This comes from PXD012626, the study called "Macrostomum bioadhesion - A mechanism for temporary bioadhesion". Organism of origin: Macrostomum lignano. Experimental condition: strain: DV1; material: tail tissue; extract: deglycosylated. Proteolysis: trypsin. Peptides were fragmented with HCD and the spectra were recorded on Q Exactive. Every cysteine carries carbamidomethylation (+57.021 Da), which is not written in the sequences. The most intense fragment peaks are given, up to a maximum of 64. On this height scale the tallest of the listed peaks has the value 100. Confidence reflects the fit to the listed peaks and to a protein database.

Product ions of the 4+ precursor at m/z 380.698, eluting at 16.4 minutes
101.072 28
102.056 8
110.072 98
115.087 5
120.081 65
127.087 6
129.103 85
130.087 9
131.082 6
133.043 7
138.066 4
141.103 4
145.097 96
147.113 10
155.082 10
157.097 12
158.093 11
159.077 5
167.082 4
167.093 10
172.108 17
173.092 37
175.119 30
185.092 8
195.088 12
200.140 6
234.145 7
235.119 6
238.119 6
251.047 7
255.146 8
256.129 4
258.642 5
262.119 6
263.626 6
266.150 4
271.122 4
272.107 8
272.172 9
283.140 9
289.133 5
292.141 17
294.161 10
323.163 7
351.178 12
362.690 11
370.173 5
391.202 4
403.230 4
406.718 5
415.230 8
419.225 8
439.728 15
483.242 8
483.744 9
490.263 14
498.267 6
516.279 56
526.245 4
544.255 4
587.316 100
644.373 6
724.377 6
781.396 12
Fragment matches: 147.113 [y1] | 234.145 [y2] | 419.225 [y4] | 516.279 [y5] | 258.642 [y5^2+] | 644.373 [y6] | 415.230 [y8^2+] | 289.133 [b2] | 544.255 [b5] | 129.103 [y1-18] | 130.087 [y1-17] | 173.092 [y3-17^2+] | 498.267 [y5-18] | 406.718 [y8-17^2+] | 271.122 [b2-18] | 272.107 [b2-17] | 526.245 [b5-18] | 263.626 [b5-18^2+] | 133.043 [a1] | 238.119 [internal PGT-18] | 256.129 [internal PGT] | 283.140 [internal PGQ] | 370.173 [internal PGQS] | 101.072 [imm(Q)] | 120.081 [imm(F)]
Likeliest peptide: CKPGTFNAKPGQSK 0.99
Modified residues: only the fixed ones; Monoisotopic mass: 1518.7613 Da; Cleavages seen: 8 of 13; Precursor neutral mass: 1518.763 Da; Residues the ladder does not order: C1-K2, P3-T5, N7-A8, G11-Q12